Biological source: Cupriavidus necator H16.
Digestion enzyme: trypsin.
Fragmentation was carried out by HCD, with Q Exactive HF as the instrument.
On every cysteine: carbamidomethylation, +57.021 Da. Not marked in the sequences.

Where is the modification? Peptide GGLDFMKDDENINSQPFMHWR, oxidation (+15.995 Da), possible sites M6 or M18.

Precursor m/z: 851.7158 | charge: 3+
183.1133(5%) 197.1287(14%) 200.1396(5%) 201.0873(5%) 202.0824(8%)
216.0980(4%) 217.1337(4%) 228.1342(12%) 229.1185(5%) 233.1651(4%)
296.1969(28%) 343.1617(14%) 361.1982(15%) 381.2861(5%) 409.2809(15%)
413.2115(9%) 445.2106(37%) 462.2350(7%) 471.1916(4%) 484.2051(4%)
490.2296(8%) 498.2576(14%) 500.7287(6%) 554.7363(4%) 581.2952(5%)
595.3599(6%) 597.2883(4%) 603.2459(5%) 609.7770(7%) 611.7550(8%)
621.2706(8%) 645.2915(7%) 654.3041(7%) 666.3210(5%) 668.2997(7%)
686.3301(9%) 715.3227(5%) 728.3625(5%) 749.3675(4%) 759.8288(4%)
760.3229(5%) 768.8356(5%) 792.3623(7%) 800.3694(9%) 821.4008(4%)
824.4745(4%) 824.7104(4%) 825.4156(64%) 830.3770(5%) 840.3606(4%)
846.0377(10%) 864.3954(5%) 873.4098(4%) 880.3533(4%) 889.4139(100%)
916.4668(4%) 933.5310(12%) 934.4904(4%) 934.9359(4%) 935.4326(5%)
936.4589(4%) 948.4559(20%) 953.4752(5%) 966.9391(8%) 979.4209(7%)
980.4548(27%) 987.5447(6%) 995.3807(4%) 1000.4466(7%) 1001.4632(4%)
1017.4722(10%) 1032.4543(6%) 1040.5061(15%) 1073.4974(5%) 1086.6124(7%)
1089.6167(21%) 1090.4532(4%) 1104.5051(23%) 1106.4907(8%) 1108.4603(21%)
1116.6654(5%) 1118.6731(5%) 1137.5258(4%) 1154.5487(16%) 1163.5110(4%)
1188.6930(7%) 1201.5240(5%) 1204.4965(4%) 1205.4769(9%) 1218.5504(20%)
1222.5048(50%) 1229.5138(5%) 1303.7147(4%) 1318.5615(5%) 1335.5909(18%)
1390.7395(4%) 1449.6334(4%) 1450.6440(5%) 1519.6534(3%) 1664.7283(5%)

The modification lies on M18, hence GGLDFMKDDENINSQPFM[Oxidation]HWR. Ion evidence (y6(2+) at 445.2106, y6 at 889.4139 and b11 at 1222.5048) fits M18, not M6.

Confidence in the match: 99%
Labelled peaks:
200.1396 → a3
202.0824 → NS internal
216.0980 → SQ internal
228.1342 → b3
229.1185 → LD internal
343.1617 → b4
361.1982 → y2
413.2115 → y6-64(2+)
445.2106 → y6(2+)
462.2350 → a5
490.2296 → b5
498.2576 → y3
500.7287 → y7-17(2+)
554.7363 → b10(2+)
581.2952 → y4-64
603.2459 → b11-17(2+)
609.7770 → y9(2+)
611.7550 → b11(2+)
621.2706 → b6
645.2915 → y4
666.3210 → y10(2+)
668.2997 → b12(2+)
728.3625 → y5-64
749.3675 → b7
759.8288 → b14-18(2+)
760.3229 → b14-17(2+)
768.8356 → b14(2+)
792.3623 → y5
825.4156 → y6-64
830.3770 → p-64(3+)
846.0377 → p-17(3+)
864.3954 → b8
889.4139 → y6
934.9359 → y15-64(2+)
935.4326 → y15-64(2+) 13C
953.4752 → y7-64
966.9391 → y15(2+)
979.4209 → b9
1000.4466 → y7-17
1017.4722 → y7
1032.4543 → y16(2+)
1040.5061 → y8-64
1090.4532 → b10-18
1104.5051 → y8
1108.4603 → b10
1154.5487 → y9-64
1163.5110 → y18(2+)
1201.5240 → y9-17
1204.4965 → b11-18
1205.4769 → b11-17
1218.5504 → y9
1222.5048 → b11
1318.5615 → b12-17
1335.5909 → b12
1449.6334 → b13
1450.6440 → b13 13C
1664.7283 → b15
Looks chimeric with: EALSDVGVSGITVTEVK (2+), giving b2 201.0873, y9 933.5310, y11 1089.6167, y13 1303.7147, y14 1390.7395